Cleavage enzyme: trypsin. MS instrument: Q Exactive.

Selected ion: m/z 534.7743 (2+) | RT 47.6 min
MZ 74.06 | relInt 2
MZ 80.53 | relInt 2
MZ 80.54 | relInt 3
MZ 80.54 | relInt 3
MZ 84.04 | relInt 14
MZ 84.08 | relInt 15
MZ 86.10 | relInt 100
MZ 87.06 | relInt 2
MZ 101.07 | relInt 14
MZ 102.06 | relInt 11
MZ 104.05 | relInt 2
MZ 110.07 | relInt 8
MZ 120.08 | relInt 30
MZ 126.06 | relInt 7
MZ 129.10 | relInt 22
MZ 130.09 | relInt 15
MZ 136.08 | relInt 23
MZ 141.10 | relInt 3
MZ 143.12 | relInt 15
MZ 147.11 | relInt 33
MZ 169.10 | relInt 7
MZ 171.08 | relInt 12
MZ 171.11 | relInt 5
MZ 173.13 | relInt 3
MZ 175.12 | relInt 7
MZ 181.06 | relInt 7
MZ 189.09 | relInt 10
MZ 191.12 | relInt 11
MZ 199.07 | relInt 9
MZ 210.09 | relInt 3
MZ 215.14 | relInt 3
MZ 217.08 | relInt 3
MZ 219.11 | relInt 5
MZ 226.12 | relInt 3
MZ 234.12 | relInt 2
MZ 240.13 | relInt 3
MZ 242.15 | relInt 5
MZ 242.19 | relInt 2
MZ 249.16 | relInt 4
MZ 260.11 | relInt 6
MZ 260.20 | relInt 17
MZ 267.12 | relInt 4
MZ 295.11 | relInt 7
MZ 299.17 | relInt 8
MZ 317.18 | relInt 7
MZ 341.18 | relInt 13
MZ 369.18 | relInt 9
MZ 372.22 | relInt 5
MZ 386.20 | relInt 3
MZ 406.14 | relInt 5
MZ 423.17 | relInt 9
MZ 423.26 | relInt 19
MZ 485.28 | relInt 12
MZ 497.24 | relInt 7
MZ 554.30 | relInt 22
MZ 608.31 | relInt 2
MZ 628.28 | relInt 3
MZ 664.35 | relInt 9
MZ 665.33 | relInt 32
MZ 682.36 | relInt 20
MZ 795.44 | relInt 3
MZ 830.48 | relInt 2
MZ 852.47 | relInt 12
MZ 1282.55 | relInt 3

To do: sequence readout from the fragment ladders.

The precursor m/z of 534.7743 at charge 2+ translates to a neutral mass of 1067.534 Da.

y series, C-terminal residue first, counted from water plus a proton (19.018):
y1 147.11: +128.09 = K
y2 260.20: +113.09 = L/I
y3 423.26: +163.06 = Y
y4 554.30: +131.04 = M
y5 682.36: +128.06 = Q
y6 795.44: +113.08 = L/I
y7 852.47: +57.03 = G
Taking the last y ion from MH+ leaves 216.07 = a gap that may be D + T, or E + S (this step gives no order)

So far the sequence reads <216.07>GLQMYLK, with masses in place of the unread parts. Leu and Ile weigh the same, so both are written L.

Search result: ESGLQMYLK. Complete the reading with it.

Gap 216.07 -> ES (216.075)
Calculated mass 1067.532 Da; observed 1067.534 Da.

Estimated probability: 99%
Peak labels:
84.04  immonium E-H2O
84.08  immonium K-NH3
86.10  immonium L/I
101.07  immonium Q
102.06  a1
104.05  immonium M
129.10  y1-H2O
130.09  y1-NH3
136.08  immonium Y
143.12  int. GL-CO
147.11  y1
171.11  int. GL
189.09  a2
199.07  b2-H2O
217.08  b2
242.15  int. LQ
242.19  y2-H2O
260.11  int. QM
260.20  y2
267.12  int. MY-CO
295.11  int. MY
299.17  int. GLQ
369.18  b4-H2O
386.20  int. SGLQ
423.17  int. QMY
423.26  y3
497.24  b5-H2O
554.30  y4
628.28  b6-H2O
665.33  y5-NH3
682.36  y5
795.44  y6
852.47  y7